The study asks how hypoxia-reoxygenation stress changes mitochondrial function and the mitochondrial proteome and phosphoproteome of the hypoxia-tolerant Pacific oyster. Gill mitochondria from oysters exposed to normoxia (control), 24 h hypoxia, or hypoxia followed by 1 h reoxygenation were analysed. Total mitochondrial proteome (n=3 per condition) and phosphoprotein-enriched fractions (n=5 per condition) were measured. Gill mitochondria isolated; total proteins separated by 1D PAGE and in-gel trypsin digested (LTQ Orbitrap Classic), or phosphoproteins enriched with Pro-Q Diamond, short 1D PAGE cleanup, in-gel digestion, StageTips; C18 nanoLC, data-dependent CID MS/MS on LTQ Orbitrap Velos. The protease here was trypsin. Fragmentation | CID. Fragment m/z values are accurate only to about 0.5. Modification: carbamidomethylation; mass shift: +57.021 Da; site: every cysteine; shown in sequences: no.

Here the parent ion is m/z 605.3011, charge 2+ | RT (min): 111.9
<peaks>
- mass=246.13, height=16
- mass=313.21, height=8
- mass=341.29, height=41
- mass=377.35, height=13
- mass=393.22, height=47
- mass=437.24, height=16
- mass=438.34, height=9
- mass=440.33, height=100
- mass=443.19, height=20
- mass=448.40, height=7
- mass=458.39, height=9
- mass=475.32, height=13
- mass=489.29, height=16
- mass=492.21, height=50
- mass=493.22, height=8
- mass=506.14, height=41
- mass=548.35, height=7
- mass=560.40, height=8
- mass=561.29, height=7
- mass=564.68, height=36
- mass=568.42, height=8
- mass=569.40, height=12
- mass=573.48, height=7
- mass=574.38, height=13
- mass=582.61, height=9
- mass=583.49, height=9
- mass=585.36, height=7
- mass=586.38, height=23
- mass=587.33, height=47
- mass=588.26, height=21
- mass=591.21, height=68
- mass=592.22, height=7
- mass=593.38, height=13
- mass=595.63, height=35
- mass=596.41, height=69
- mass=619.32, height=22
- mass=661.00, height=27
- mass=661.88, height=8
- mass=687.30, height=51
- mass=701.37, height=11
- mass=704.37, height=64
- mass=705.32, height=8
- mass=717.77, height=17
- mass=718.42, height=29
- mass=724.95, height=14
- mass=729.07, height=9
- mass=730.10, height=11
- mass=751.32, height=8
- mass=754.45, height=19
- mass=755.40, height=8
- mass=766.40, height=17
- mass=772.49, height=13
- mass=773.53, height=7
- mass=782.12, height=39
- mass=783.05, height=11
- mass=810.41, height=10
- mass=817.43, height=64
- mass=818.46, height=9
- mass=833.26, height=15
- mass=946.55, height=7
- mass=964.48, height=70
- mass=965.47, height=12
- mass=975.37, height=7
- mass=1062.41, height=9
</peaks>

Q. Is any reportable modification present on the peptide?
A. None to report.

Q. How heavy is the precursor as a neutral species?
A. The calculation (m/z − 1.00728) × 2 returns 1208.588 Da.

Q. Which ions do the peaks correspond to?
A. 492.21 -> y4, 591.21 -> y5, 704.37 -> y6, 817.43 -> y7, 964.48 -> y8, 548.35 -> y9++, 246.13 -> b2, 393.22 -> b3, 506.14 -> b4, 619.32 -> b5, 718.42 -> b6, 946.55 -> y8-H2O, 489.29 -> b4-NH3, 701.37 -> b6-NH3, 596.41 -> precursor-H2O++, 493.22 -> y4 iso1, 592.22 -> y5 iso1, 705.32 -> y6 iso1, 818.46 -> y7 iso1, 965.47 -> y8 iso1

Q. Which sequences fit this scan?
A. NMFLLVDSDR, 99%

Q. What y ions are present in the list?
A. y4, y5, y6, y7, y8 and y9.

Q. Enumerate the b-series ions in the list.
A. b2, b3, b4, b5 and b6.